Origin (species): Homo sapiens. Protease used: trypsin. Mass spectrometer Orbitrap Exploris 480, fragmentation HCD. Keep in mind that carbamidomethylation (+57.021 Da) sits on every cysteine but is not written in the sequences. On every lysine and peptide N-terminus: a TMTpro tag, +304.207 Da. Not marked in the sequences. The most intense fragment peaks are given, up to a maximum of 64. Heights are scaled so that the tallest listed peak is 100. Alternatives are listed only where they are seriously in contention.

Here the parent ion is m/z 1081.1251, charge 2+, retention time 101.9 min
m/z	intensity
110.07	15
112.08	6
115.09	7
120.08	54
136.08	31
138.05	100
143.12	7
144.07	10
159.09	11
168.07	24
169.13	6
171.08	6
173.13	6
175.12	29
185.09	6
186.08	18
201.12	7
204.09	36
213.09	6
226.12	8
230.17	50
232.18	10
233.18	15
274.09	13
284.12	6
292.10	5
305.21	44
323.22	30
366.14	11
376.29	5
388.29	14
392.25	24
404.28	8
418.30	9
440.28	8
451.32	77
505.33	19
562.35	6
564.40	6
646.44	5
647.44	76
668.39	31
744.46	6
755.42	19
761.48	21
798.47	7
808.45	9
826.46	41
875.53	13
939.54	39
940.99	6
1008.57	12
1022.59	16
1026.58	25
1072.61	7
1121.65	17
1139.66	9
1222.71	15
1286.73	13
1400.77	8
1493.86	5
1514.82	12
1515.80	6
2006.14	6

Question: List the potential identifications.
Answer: SLYSAISLFNNPVK
Posterior probability: 0.99

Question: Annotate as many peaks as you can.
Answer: y1 (451.32) | y3 (647.44) | y4 (761.48) | y5 (875.53) | y6 (1022.59) | y8 (1222.71) | y11 (1493.86) | b1 (392.25) | b2 (505.33) | b3 (668.39) | b4 (755.42) | b5 (826.46) | b6 (939.54) | b7 (1026.58) | b8 (1139.66) | b9 (1286.73) | b10 (1400.77) | b11 (1514.82) | y4-NH3 (744.46) | b5-H2O (808.45) | b7-H2O (1008.57) | b8-H2O (1121.65) | a5 (798.47) | precursor-NH3²⁺ (1072.61) | internal IS-CO (173.13) | internal IS (201.12) | Imm-F (120.08) | Imm-Y (136.08) | tag ion (305.21)

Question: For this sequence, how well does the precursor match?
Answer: Calc. m/z 1081.1293, error -3.9 ppm.

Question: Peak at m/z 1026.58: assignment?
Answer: That's b7 at m/z 1026.58, in other words the first 7 residues (SLYSAIS), charge 1+.

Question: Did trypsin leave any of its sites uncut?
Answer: Zero.